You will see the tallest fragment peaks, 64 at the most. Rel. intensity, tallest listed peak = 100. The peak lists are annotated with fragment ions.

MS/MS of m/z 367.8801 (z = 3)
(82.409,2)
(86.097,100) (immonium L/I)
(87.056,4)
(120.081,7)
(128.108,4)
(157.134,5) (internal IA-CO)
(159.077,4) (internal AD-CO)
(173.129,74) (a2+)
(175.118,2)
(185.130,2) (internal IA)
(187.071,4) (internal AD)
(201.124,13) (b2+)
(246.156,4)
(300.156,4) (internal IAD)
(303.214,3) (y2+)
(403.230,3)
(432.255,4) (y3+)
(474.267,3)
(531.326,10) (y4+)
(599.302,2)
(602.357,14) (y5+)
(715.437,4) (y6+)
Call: SIADLAVERK, probability 0.99
Modifications: none
Matched intensity: 89%
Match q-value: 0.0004
From protein: ATP-dependent Clp protease ATP-binding subunit ClpX (clpX, A0ACD4B9Y7)
Precursor neutral mass: 1100.618 Da
Order taken from the database: S1-I2, A3-D4, R9-K10

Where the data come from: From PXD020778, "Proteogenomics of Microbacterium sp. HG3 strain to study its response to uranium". Species: Microbacterium sp. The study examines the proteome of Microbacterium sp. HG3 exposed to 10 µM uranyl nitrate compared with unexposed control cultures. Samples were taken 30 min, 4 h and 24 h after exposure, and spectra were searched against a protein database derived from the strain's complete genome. The sample: strain: HG3. The peptides result from digestion with trypsin. Run on Q Exactive HF.